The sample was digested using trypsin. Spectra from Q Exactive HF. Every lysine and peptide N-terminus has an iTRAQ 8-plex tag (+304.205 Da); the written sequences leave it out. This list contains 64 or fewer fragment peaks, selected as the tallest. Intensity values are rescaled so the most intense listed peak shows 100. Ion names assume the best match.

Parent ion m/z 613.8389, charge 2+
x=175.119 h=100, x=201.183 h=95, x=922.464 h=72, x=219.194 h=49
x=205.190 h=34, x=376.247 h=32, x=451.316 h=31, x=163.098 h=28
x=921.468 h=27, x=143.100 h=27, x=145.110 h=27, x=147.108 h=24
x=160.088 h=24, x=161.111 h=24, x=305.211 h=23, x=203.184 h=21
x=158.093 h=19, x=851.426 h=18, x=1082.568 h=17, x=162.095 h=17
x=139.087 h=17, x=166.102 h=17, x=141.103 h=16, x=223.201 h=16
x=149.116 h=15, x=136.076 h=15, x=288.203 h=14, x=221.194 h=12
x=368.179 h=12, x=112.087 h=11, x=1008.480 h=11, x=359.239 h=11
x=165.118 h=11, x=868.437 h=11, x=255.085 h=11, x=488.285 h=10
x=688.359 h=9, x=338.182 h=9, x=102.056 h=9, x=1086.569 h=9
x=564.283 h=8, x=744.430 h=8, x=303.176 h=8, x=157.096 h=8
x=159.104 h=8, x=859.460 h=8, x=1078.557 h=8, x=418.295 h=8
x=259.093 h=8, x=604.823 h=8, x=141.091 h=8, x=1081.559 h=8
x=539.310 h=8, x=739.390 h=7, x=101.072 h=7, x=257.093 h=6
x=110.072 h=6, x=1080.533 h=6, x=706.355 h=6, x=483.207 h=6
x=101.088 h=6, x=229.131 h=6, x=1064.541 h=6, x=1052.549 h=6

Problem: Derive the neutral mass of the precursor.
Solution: Subtract 1.00728 from the m/z and multiply the result by 2: 1225.663 Da.

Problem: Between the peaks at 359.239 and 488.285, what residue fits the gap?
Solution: The spacing of 129.046 matches glutamate (E), whose residue mass is 129.043.

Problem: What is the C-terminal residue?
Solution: Arginine, R.

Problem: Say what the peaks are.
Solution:
175.119,y1
359.239,y3
488.285,y4
688.359,y6
851.426,y7
376.247,b1
539.310,b2
739.390,b4
868.437,b5
1052.549,b7
158.093,y1-NH3
229.131,y2-NH3
604.823,prec-H2O++
102.056,immonium E
112.087,immonium R-NH3
136.076,immonium Y
305.211,tag ion

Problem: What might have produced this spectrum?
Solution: AYAEELAR, probability 99%

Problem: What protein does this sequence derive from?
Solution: Hydroxysteroid dehydrogenase like 1 (A0A3Q1F5M8), residues 82 to 89 (other genes whose proteins hold it: 2).

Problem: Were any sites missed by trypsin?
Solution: None present.